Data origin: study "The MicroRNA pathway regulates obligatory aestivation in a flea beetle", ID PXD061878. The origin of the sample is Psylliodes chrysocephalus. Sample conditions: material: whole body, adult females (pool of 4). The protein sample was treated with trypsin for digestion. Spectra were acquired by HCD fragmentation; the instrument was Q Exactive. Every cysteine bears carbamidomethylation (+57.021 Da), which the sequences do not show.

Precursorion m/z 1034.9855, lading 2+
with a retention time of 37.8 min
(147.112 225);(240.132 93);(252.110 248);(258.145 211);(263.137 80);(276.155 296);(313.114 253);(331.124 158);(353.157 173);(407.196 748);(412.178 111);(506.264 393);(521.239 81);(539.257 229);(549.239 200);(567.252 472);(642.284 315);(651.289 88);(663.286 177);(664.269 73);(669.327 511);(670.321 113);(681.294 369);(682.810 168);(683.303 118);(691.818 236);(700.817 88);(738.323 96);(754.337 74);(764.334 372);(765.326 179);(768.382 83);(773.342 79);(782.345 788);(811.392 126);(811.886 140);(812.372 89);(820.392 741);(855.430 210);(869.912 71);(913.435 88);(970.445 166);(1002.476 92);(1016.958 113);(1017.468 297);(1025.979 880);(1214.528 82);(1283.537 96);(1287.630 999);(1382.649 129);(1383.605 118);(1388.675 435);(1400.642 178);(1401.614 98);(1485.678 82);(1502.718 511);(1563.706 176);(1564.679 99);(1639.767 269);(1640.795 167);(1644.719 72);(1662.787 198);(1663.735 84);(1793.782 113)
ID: ENSVHNTPSTFSVYVMEK
Confidence in the match: 0.99
Mods: none; Molecular formula: C90H137N23O31S; Monoisotopic mass: 2067.9572 Da; Explained intensity: 84%; Bonds covered: 13 of 17
Assignments: 147.11 is y1, 252.11 is int HN, 258.15 is y2-H2O, 263.14 is int VY, 276.16 is y2, 313.11 is b3-H2O, 331.12 is b3, 353.16 is int HNT, 407.20 is y3, 412.18 is b4-H2O, 506.26 is y4, 539.26 is a5, 549.24 is b5-H2O, 567.25 is b5, 642.28 is b12-H2O++, 651.29 is b12++, 663.29 is b6-H2O, 664.27 is b6-NH3, 669.33 is y5, 681.29 is b6, 691.82 is b13-H2O++, 700.82 is b13++, 764.33 is b7-H2O, 765.33 is b7-NH3, 773.34 is b14-H2O++, 782.35 is b7, 811.39 is y14-H2O++, 811.89 is y14-NH3++, 820.39 is y14++, 855.43 is y7, 913.44 is y16++, 1025.98 is p-H2O++, 1214.53 is b11, 1287.63 is y11, 1382.65 is b13-H2O, 1383.61 is b13-NH3, 1388.68 is y12, 1400.64 is b13, 1485.68 is y13-NH3, 1502.72 is y13, 1563.71 is b14, 1639.77 is y14, 1662.79 is b15